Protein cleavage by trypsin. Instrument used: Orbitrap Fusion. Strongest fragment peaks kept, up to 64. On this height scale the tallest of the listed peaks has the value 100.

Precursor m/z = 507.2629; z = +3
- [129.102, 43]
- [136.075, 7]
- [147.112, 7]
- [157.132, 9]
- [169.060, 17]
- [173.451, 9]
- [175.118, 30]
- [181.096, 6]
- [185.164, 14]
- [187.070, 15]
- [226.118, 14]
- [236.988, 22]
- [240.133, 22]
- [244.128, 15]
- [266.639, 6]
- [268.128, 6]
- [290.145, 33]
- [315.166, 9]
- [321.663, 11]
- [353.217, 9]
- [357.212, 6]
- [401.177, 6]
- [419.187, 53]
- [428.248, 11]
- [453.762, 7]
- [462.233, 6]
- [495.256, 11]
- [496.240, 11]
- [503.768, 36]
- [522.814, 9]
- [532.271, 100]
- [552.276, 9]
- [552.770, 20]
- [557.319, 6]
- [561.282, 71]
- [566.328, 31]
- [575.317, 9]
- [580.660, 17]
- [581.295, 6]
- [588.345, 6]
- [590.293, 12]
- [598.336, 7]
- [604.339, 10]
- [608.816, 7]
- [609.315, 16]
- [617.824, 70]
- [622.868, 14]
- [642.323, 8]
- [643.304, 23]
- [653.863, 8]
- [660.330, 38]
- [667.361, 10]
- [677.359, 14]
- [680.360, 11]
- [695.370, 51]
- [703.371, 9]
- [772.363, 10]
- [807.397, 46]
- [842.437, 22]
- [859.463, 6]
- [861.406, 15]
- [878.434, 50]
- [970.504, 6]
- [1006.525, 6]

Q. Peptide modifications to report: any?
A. None.

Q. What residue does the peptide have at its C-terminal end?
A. The residue is arginine (R).

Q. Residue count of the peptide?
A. Number of residues: 13.

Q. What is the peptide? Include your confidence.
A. EGVLDKAFQLEDR
Confidence: 0.99

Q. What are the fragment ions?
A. y1 at 175.118, y2 at 290.145, y3 at 419.187, y4 at 532.271, y4^2+ at 266.639, y5 at 660.330, y6 at 807.397, y7 at 878.434, y8 at 1006.525, y8^2+ at 503.768, y9^2+ at 561.282, y10^2+ at 617.824, y11^2+ at 667.361, b2 at 187.070, y3-H2O at 401.177, y5-H2O at 642.323, y5-NH3 at 643.304, y5-H2O^2+ at 321.663, y7-NH3 at 861.406, y8-NH3^2+ at 495.256, y9-H2O^2+ at 552.276, y9-NH3^2+ at 552.770, y10-H2O^2+ at 608.816, y10-NH3^2+ at 609.315, b2-H2O at 169.060, b3-H2O at 268.128, b5-H2O at 496.240, b7-H2O at 695.370, b8-H2O at 842.437, b9-H2O at 970.504, DK internal at 244.128, DKA internal at 315.166, LDK internal at 357.212, LDKA internal at 428.248, DKAF internal at 462.233

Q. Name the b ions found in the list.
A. b2.